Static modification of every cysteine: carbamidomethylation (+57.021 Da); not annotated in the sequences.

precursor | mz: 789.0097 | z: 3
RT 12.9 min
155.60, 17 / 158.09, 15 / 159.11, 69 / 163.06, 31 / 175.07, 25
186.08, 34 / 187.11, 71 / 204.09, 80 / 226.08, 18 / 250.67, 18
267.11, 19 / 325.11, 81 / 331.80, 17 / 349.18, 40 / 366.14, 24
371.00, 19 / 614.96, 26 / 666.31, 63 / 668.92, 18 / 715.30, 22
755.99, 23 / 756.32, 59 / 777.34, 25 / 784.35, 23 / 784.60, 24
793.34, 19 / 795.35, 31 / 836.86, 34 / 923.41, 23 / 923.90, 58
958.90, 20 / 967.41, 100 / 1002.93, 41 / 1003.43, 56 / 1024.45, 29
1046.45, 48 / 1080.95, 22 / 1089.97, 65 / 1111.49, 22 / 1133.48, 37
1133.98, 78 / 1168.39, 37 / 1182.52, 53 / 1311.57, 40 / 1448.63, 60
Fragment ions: 349.18 y3 +SSR; 666.31 y6 +TSE; 795.35 y7 +E; 923.41 y8 +Q; 1024.45 y9 +T; 1111.49 y10 +S; 1182.52 y11 +A; 1311.57 y12 +E; 1448.63 y13 +H; 793.34 y14(2+) +H; 836.86 y15(2+) +S; 923.90 y17(2+) +SS; 967.41 y18(2+) +S; 1002.93 y19(2+) +A; 1046.45 y20(2+) +S; 1089.97 y21(2+) +S; 1133.48 y22(2+) +S; 755.99 y22(3+); 187.11 b2 +VS; 158.09 y1-17; 777.34 y7-18; 784.35 y14-18(2+); 958.90 y18-17(2+); 1080.95 y21-18(2+); 159.11 a2; 175.07 internal-SS; 267.11 internal-HE; 756.32 y22(3+) 13C; 1003.43 y19(2+) 13C; 1133.98 y22(2+) 13C
Putative peptide: VSSSASSSSHHEASTQETSESSR
How sure: 0.99
Calculated monoisotopic mass: 2364.0062 Da; Share of listed intensity explained: 73%; Bond coverage: 17 of 22; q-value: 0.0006; Residues whose order the peaks leave open: T18-E20, S21-R23

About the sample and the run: The sample was digested using trypsin. The data were collected using HCD fragmentation.